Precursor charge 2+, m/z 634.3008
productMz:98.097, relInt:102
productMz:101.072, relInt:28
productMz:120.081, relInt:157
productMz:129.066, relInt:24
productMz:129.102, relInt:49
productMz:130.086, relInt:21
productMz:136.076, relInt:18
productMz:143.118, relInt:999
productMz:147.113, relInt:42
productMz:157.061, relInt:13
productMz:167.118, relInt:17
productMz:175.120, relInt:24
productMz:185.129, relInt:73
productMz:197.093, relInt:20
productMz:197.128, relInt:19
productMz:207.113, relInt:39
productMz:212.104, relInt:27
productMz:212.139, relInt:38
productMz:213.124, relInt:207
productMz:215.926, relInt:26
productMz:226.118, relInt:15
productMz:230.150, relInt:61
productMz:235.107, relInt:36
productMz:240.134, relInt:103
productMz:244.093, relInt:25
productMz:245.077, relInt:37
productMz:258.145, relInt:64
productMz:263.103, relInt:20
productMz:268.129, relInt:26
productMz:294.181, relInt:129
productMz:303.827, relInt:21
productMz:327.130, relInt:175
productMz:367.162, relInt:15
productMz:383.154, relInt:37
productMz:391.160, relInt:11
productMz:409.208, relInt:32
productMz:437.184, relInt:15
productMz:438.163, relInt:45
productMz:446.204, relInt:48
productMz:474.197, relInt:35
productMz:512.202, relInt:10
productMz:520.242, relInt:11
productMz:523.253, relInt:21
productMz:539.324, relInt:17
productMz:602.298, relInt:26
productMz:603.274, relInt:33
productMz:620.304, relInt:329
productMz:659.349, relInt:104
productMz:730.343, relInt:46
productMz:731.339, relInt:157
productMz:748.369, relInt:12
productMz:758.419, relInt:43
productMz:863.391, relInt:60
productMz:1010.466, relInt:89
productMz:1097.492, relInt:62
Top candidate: (cam)-LSFDQPNDFK
Assignment confidence: 0.90
Competing matches: none in contention
Chemical formula: C57H82N14O19; Calculated monoisotopic mass: 1266.5881 Da; Precursor mass error: -0.8 ppm; Explained intensity: 74%; Backbone bonds with an ion: 9 of 9; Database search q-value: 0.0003; Observed mass: 1266.587 Da; Order taken from the database: none
Assignments: 143.118 -> a1, 620.304 -> y5, 327.130 -> int(PND), 120.081 -> immonium F, 731.339 -> y6-NH3, 294.181 -> y2, 240.134 -> b2-H2O, 1010.466 -> y8, 258.145 -> b2, 1097.492 -> y9, 230.150 -> a2, 863.391 -> y7, 129.102 -> y1-H2O, 730.343 -> y6-H2O, 147.113 -> y1, 207.113 -> int(SF-CO), 235.107 -> int(SF), 474.197 -> int(PNDF), 603.274 -> y5-NH3, 409.208 -> y3, 101.072 -> immonium Q, 212.104 -> int(PN), 602.298 -> y5-H2O, 244.093 -> int(DQ), 130.086 -> y1-NH3, 523.253 -> y4, 263.103 -> int(FD), 226.118 -> int(QP), 748.369 -> y6, 391.160 -> int(FDQ), 520.242 -> b4

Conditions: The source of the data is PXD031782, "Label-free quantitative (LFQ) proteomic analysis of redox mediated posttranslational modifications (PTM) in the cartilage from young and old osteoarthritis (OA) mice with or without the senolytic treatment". Taxonomy: Mus musculus. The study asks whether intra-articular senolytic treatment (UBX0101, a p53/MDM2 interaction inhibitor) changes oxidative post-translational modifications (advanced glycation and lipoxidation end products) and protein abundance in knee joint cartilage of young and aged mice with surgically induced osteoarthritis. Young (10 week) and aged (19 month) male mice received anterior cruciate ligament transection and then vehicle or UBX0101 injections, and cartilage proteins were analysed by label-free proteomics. Conditions of this sample: strain: C57BL/6; material: knee joint cartilage; health: osteoarthritis (anterior cruciate ligament transection). Cleavage enzyme: trypsin. Note that the instrument was Q Exactive HF.